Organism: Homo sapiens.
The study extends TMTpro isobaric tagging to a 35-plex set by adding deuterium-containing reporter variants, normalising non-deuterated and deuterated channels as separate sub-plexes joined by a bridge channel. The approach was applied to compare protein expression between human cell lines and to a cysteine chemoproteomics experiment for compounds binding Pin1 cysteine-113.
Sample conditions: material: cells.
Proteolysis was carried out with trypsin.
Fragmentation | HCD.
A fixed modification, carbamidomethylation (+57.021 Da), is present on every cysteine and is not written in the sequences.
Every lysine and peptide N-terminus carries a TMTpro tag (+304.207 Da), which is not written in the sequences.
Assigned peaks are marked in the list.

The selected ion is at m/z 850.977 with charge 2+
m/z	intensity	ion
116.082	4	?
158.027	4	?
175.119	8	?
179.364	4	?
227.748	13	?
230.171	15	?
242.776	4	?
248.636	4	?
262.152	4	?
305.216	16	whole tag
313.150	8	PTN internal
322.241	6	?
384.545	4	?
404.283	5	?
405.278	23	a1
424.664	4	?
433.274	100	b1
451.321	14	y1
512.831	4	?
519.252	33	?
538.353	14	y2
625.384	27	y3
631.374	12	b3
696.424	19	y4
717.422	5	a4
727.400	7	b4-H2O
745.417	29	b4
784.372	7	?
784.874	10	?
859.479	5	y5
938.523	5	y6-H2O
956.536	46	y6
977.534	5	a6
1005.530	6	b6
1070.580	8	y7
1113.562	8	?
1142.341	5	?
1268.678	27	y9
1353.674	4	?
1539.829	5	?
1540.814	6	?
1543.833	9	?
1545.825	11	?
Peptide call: QPTNPYASSK
P(correct): 99%
Modified residues: only the fixed ones
Molecular formula: C63[13C]14H123N15[15N]4O23
Explained intensity: 68%
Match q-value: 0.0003
Source protein: dTDP-D-glucose 4,6-dehydratase (TGDS, O95455)
Location: 161-170
Species: Homo sapiens
Precursor neutral mass: 1699.939 Da